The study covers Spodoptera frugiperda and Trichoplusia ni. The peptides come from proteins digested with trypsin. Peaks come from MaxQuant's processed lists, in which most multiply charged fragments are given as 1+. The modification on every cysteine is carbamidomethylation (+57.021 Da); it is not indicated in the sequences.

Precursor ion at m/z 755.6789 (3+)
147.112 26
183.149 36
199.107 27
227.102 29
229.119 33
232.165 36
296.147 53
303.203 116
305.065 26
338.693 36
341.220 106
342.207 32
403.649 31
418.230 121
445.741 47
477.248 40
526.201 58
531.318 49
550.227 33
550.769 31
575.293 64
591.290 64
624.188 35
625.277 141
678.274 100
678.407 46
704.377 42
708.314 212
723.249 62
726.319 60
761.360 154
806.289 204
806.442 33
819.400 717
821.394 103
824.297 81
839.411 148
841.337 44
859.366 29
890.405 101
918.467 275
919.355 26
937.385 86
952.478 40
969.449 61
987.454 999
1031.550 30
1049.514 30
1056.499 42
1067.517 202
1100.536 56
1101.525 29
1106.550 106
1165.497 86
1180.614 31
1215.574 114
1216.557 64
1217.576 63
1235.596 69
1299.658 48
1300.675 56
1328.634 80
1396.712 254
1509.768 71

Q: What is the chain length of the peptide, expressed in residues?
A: A total of 19 residues.

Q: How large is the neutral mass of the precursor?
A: 2264.015 Da, where the mass equals 3 times (m/z − 1.00728).

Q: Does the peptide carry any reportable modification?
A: Yes, modified as follows: phosphorylation on S1.

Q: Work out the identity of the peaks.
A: 147.11: y1, 575.29: y4, 761.36: y6, 890.41: y7, 987.45: y8, 1100.54: y9, 550.77: y9(2+), 1215.57: y10, 1328.63: y11, 952.48: y16(2+), 1049.51: y18(2+), 305.07: b2, 624.19: b5, 723.25: b6, 824.30: b7, 937.39: b8, 1165.50: b10, 969.45: y8-H2O, 526.20: b5-H3PO4, 625.28: b6-H3PO4, 726.32: b7-H3PO4, 806.29: b7-H2O, 403.65: b7-H2O(2+), 839.41: b8-H3PO4, 1067.52: b10-H3PO4, 1180.61: b11-H3PO4, 199.11: internal PE-CO, 227.10: internal PE, 229.12: internal ID, 550.23: internal PEGEH

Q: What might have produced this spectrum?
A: S[Phospho]HGDFVTIIDLPEGEHQYK
Confidence: 99%

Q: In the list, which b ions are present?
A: b2, b5, b6, b7, b8 and b10.

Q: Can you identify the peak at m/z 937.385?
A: For m/z 937.385, the assignment is b8: the first 8 residues (SHGDFVTI), charge 1+.

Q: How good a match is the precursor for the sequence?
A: theoretical_mz=755.6790; error=-0.1 ppm.